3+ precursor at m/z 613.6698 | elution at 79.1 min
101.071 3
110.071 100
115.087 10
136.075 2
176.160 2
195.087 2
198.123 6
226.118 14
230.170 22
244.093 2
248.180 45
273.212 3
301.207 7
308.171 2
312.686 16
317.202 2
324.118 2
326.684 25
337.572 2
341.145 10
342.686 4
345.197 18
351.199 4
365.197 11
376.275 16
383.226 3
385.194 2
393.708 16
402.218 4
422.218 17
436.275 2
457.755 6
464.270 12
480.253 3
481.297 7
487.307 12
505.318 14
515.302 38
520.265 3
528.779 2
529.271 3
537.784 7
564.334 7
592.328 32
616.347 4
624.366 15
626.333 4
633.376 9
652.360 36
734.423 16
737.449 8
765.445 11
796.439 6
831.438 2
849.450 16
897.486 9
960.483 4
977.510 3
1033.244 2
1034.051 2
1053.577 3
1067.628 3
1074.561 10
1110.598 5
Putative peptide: [+229.1629]-N[+0.9840]GLHLPQDTQEK[+229.1629], probability 0.99
Chemical formula: C74[13C]8H133N19[15N]2O26
Precursor error: -3.5 ppm
Explained intensity: 64%
Species: Mus musculus
Explained peaks: 101.071: imm Q, 110.071: imm H, 198.123: int. PQ-CO, 226.118: int. PQ, 230.170: whole tag, 244.093: int. QD, 308.171: int. GLH, 317.202: a1, 326.684: b4++, 341.145: int. PQD, 345.197: b1, 376.275: y1, 383.226: b5++, 385.194: b2-NH3, 402.218: b2, 480.253: y6-H2O++, 487.307: a3, 505.318: y2, 515.302: b3, 528.779: y7-H2O++, 529.271: y7-NH3++, 537.784: y7++, 616.347: y3-NH3, 624.366: a4, 633.376: y3, 652.360: b4, 734.423: y4, 737.449: a5, 765.445: b5, 831.438: y5-H2O, 849.450: y5, 960.483: y6-NH3, 977.510: y6, 1074.561: y7

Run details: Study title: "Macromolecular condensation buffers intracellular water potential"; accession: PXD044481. The sample was taken from Mus musculus. Experimental condition: material: primary lung fibroblasts; tmt channels: control, hypoosmotic, hyperosmotic, low temperature, high temperature (duplicates) mixed in one run. Digestion enzyme: trypsin. Spectra were acquired by HCD fragmentation; the instrument was Q Exactive.